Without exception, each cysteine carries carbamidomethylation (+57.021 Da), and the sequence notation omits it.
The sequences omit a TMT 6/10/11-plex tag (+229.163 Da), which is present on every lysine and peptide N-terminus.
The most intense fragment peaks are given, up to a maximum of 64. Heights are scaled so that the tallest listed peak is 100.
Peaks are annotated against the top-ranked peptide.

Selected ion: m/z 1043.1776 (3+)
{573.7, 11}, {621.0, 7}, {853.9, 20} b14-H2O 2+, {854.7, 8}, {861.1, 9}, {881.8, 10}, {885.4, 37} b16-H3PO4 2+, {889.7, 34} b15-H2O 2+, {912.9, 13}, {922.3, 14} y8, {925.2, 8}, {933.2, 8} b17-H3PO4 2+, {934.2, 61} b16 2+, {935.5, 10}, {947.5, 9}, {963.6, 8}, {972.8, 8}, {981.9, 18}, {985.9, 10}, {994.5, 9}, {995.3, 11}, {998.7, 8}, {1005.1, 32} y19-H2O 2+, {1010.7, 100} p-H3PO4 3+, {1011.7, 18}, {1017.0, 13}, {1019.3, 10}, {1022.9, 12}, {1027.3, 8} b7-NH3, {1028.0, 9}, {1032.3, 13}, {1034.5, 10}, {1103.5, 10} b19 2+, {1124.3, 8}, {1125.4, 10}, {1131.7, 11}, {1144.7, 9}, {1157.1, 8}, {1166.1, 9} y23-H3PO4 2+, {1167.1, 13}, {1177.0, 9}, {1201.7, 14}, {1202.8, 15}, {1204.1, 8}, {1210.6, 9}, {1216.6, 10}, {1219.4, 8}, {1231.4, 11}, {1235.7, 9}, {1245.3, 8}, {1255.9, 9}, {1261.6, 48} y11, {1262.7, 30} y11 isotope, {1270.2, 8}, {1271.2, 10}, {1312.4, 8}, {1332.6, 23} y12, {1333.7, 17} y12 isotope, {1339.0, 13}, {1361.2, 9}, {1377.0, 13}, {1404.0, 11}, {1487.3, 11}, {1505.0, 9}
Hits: {"RLSLESEGANEGAT(+79.97)AAPELSALEEAFR": 0.45, "RLSLES(+79.97)EGANEGATAAPELSALEEAFR": 0.25, "RLS(+79.97)LESEGANEGATAAPELSALEEAFR": 0.20}
Source protein: Tubulin polymerization-promoting protein (Tppp, Q7TQD2) | Protein's organism: Mus musculus | Observed mass: 3126.511 Da

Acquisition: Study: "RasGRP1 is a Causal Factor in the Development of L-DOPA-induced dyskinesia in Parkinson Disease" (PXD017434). The specimen is from Mus musculus. The sample: material: striatum; treatment: L-DOPA; extract: phosphopeptide enrichment (Fe-NTA). enzyme=trypsin. Mass spectrometer: Orbitrap Fusion. Fragmentation method: CID. The fragment scans are low resolution (about ±0.5 m/z).